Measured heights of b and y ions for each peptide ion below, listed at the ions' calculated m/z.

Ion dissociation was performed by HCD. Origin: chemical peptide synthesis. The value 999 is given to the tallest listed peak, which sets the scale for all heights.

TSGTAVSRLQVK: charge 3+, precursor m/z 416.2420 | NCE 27
147.113 89 y1
189.087 147 b2
246.108 28 b3
246.181 60 y2
365.732 20 y6^2+
374.240 6 y3
415.266 78 y7^2+
450.785 155 y8^2+
487.324 17 y4
501.309 175 y9^2+
529.819 999 y10^2+
573.336 732 y11^2+
643.425 14 y5
730.457 113 y6
829.525 72 y7
873.479 4 b9
900.562 63 y8

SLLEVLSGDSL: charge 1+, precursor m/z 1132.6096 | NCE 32
201.123 439 b2
219.134 85 y2
314.207 547 b3
443.250 999 b4
478.214 115 y5
542.318 459 b5
591.298 152 y6
655.403 103 b6
690.367 22 y7
742.435 29 b7
914.483 23 b9

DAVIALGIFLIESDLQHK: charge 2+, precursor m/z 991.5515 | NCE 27
147.113 79 y1
284.172 74 y2
286.140 551 b3
399.224 328 b4
412.230 120 y3
470.261 891 b5
583.345 405 b6
640.366 639 b7
727.373 325 y6
753.451 362 b8
756.925 118 y13^2+
792.443 102 y14^2+
848.985 328 y15^2+
856.416 669 y7
900.519 302 b9
934.038 93 y17^2+
969.500 999 y8
1013.603 146 b10
1082.584 377 y9
1229.652 892 y10
1342.737 259 y11
1342.762 259 b13
1399.758 745 y12
1512.842 133 y13
1583.879 120 y14

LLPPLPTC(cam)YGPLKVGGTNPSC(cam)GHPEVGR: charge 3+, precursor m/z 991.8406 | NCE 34
175.119 163 y1
227.175 130 b2
232.140 161 y2
324.228 25 b3
331.209 201 y3
347.685 25 y6^2+
421.281 44 b4
456.211 28 y8^2+
460.251 66 y4
548.254 276 y10^2+
557.304 999 y5
605.275 43 y11^2+
684.310 52 y13^2+
694.363 110 y6
712.820 77 y14^2+
751.385 220 y7
762.355 96 y15^2+
826.402 50 y16^2+
911.415 212 y8
931.471 87 y18^2+
959.981 105 y19^2+
998.447 143 y9
1041.513 45 y20^2+
1095.500 751 y10
1172.052 64 y22^2+
1209.543 186 y11
1220.578 386 y23^2+
1277.120 42 y24^2+
1310.591 71 y12
1325.647 125 y25^2+
1367.612 147 y13
1374.173 123 y26^2+
1424.634 422 y14
1523.702 173 y15

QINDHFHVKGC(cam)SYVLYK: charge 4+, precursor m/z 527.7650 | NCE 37
147.113 806 y1
242.150 42 b2
310.176 999 y2
423.260 446 y3
451.904 37 y11^3+
522.329 257 y4
546.613 49 y13^3+
588.799 47 b10^2+
677.353 59 y11^2+
772.424 64 y6
989.476 167 y8
991.474 41 b8
1117.571 47 y9

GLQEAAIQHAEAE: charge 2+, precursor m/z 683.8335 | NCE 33
148.060 704 y1
171.113 719 b2
219.098 855 y2
299.171 767 b3
348.140 26 y3
399.193 36 y7^2+
419.177 59 y4
428.214 308 b4
470.230 18 y9^2+
474.749 20 b9^2+
499.251 205 b5
556.236 999 y5
570.288 229 b6
598.781 17 y11^2+
683.372 148 b7
684.295 275 y6
797.379 337 y7
811.431 17 b8
868.416 541 y8
939.453 494 y9
948.490 59 b9
1019.527 102 b10
1068.496 392 y10
1148.569 190 b11
1196.554 57 y11
1219.607 35 b12

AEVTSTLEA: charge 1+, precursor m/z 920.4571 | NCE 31
201.087 966 b2
219.098 164 y2
300.155 731 b3
332.182 100 y3
401.203 999 b4
488.235 127 b5
589.283 111 b6
621.309 117 y6
702.367 149 b7

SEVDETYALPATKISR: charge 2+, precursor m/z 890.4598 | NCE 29
175.119 17 y1
217.082 206 b2
262.151 34 y2
316.150 54 b3
375.235 32 y3
431.177 65 b4
443.279 3 y8^2+
478.798 3 y9^2+
503.330 28 y4
560.220 47 b5
560.330 22 y10^2+
604.378 26 y5
610.854 43 y11^2+
661.268 68 b6
675.375 63 y12^2+
732.888 80 y13^2+
772.468 999 y7
782.422 112 y14^2+
824.331 23 b7
846.944 11 y15^2+
885.552 295 y8
895.368 78 b8
956.589 405 y9
1008.452 28 b9
1119.652 301 y10
1220.700 205 y11
1349.742 58 y12
1464.769 86 y13
1518.769 4 b14
1563.838 14 y14
1605.801 6 b15

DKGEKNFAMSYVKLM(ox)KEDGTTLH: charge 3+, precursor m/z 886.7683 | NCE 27
156.077 999 y1
244.129 77 b2
269.161 123 y2
430.193 101 b4
528.278 85 y5
558.288 52 b5
644.832 71 y11^2+
672.331 65 b6
772.347 82 y7
806.414 193 b14^2+
819.400 67 b7
819.414 67 y14^2+
884.934 53 y15^2+
900.442 81 y8
920.453 49 y16^2+
1008.500 61 b17^2+
1051.008 74 y18^2+
1066.014 64 b18^2+
1160.562 62 y10
1252.114 113 b22^2+

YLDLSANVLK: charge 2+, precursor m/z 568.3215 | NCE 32
147.113 48 y1
260.197 78 y2
277.155 246 b2
359.265 48 y3
372.734 5 y7^2+
392.182 280 b3
473.308 61 y4
486.790 2 y9^2+
505.266 9 b4
544.345 93 y5
592.298 4 b5
631.377 329 y6
663.335 3 b6
744.461 235 y7
777.378 3 b7
859.488 999 y8
876.446 4 b8
972.572 162 y9

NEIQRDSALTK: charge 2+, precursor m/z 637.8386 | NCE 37
147.113 731 y1
244.093 565 b2
248.160 999 y2
357.177 146 b3
361.245 131 y3
378.685 28 b6^2+
422.201 94 b7^2+
432.282 34 y4
457.720 39 b8^2+
459.754 13 y8^2+
485.235 13 b4
514.262 7 b9^2+
516.296 87 y9^2+
519.314 99 y5
564.786 11 b10^2+
580.817 45 y10^2+
634.341 32 y6
641.337 76 b5
756.363 199 b6
790.442 78 y7
843.396 169 b7
914.433 866 b8
918.500 135 y8
1027.517 515 b9
1031.584 150 y9
1128.564 114 b10
1160.627 15 y10

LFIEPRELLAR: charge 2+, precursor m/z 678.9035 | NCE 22
175.119 189 y1
261.160 110 b2
374.244 58 b3
427.764 999 y7^2+
472.324 83 y4
492.285 58 y8^2+
503.286 89 b4
548.827 73 y9^2+
622.362 54 y10^2+
885.483 87 b7
1182.688 136 b10

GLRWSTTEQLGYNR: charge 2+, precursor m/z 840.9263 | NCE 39
171.113 480 b2
175.119 999 y1
289.162 151 y2
327.214 698 b3
452.225 120 y3
466.235 61 b8^2+
509.247 408 y4
513.293 84 b4
600.325 131 b5
622.331 233 y5
701.373 118 b6
750.389 389 y6
755.873 105 y12^2+
802.421 115 b7
879.432 228 y7
931.463 535 b8
980.480 334 y8
1059.522 477 b9
1081.527 344 y9
1168.559 859 y10
1172.606 77 b10
1229.627 315 b11
1354.639 624 y11
1506.734 71 b13